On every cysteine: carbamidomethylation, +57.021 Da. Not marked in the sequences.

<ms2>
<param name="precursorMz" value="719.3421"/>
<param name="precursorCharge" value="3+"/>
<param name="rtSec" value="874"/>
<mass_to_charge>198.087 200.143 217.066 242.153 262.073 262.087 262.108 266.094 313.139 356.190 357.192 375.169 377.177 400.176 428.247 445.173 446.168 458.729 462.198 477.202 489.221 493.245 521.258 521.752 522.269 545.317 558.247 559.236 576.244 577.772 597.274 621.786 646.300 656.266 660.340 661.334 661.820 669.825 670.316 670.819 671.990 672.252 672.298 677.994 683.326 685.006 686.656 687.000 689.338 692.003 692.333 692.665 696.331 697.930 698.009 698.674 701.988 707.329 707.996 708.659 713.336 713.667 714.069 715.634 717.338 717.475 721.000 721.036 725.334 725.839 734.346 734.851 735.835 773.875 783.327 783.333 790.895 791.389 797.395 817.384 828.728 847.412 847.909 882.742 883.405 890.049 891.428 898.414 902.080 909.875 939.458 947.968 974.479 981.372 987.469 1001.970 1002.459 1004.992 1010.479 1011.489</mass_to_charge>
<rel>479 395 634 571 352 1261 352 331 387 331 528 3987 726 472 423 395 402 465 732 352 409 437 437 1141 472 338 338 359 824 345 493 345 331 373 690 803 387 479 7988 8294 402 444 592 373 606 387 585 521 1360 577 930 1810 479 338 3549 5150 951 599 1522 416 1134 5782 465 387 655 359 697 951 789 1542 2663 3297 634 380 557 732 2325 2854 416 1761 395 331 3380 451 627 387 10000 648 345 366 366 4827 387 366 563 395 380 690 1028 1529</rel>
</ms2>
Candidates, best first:
1) M(+15.99)NLSNLQPAEGSTHN(+0.98)QNKR	fairly confident, 85%
2) M(+15.99)NLSNLQPAEGSTHNQN(+0.98)KR	doubtful, 10%
Monoisotopic mass: 2155.0076 Da
Error: -1.5 ppm
Share of listed intensity explained: 63%
Bonds covered: 13 of 18
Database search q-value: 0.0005
Order not fixed by the main ion series: A9-E10, S12-T13, Q16-R19
Peak assignments (top candidate): y16++ = 891.428, y12++ isotope = 670.819, y12++ = 670.316, p-NH3+++ = 713.667, y17++ = 947.968, b3 = 375.169, p-CH4SO+++ = 698.009, y15++ = 847.909, y13++ isotope = 734.851, y13++ = 734.346, y14++ = 790.895, b7 = 817.384, y13-NH3++ = 725.839, b6 = 689.338, b2 = 262.087, y9++ = 521.752, p-H2O+++ = 713.336, b5 = 576.244, a6 = 661.334, y13-H2O++ = 725.334, b4 = 462.198, y5 = 660.340, y18++ = 1004.992, b6-NH3 = 672.298, b2-CH4SO = 198.087, y8++ = 493.245, int(LSNL) = 428.247, y6 = 797.395, b4-NH3 = 445.173, y17-NH3++ = 939.458, y11++ = 621.786, y4 = 545.317, int(NLQ) = 356.190

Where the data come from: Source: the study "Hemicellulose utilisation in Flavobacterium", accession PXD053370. Sample species: Flavobacterium sp. F52. Recorded for this sample: strain: DSM2064 (UW101); material: whole cells; medium: minimal A medium with glucose. Digestion enzyme: trypsin. The spectra were recorded on Orbitrap Fusion.